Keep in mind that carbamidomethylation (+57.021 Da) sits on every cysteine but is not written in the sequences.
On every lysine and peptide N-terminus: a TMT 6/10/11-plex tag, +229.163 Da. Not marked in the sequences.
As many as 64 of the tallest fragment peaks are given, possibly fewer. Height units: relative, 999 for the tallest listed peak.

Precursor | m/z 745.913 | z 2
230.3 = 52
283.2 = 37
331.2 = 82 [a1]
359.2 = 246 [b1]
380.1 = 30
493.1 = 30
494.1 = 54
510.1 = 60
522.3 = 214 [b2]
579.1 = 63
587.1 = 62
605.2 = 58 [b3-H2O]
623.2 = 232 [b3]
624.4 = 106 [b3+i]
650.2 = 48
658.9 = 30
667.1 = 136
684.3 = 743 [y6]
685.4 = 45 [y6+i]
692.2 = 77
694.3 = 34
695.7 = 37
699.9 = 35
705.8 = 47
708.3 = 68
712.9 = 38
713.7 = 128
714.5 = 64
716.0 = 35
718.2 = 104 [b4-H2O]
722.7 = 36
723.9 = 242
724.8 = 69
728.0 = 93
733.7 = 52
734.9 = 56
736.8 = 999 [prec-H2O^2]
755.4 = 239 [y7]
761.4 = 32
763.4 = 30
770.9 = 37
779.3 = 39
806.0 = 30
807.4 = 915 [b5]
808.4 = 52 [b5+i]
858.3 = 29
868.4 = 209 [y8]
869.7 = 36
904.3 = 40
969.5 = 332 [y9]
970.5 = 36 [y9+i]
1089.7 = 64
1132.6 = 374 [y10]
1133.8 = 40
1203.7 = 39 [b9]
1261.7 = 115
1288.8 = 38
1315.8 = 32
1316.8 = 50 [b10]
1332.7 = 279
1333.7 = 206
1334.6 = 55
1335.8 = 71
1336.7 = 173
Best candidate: EYTLAPGQNLR (0.99)
Matched intensity: 62% | Bonds covered: 7 of 10 | From protein: Tenascin (PAPYR_951, A0ABQ8UT77) | Measured neutral mass: 1489.811 Da | Residues whose order the peaks leave open: P6-N9

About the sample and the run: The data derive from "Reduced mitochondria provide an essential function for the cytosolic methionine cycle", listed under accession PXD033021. The sample was sourced from Paratrimastix pyriformis. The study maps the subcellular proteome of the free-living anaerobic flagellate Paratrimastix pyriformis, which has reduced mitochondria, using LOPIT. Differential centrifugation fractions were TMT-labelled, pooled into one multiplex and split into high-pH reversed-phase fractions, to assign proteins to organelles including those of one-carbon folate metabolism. Sample details: material: cells; tmt channels: differential centrifugation subcellular fractions (LOPIT). The digesting enzyme was trypsin. Instrument: Orbitrap Fusion (fragmentation by CID). Fragment m/z values are accurate only to about 0.5.